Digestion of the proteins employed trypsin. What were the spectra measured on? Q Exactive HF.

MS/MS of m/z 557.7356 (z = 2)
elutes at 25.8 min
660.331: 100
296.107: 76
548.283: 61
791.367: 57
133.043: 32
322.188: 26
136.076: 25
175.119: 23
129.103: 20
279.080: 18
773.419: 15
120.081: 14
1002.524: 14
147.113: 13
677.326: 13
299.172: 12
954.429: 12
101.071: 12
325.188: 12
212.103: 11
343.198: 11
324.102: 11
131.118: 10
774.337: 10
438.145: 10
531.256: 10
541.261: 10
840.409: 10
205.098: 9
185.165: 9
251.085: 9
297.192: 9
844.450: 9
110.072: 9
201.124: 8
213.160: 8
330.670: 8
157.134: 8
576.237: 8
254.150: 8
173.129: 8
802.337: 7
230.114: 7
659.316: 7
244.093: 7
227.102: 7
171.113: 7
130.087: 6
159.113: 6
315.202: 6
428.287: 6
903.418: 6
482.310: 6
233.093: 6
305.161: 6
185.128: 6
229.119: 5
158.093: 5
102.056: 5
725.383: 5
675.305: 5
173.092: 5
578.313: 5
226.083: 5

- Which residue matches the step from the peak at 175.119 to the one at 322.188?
  They sit 147.069 apart, and that matches phenylalanine (F) (residue mass 147.068).

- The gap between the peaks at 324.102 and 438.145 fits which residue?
  The residue mass of asparagine (N) is 114.043, which matches the gap of 114.043.

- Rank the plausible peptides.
  * C(+57.02)YNEPEFR | 99%

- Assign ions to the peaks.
  imm(E)	102.06
imm(F)	120.08
a1	133.04
imm(Y)	136.08
y1-NH3	158.09
y1	175.12
int NE-H2O	226.08
int EP	227.10
int NE	244.09
a2	296.11
y2-NH3	305.16
y2	322.19
b2	324.10
b3	438.15
y4-NH3	531.26
y4	548.28
y5-H2O	659.32
y5	677.33
y6-NH3	774.34
y6	791.37
y7	954.43

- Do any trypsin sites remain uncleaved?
  Count: 0.

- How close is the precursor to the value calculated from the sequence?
  Compared with the calculated m/z (557.7347), the error amounts to +1.5 ppm.

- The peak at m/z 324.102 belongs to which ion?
  m/z 324.102 = b2; the first 2 residues (CY), charge 1+.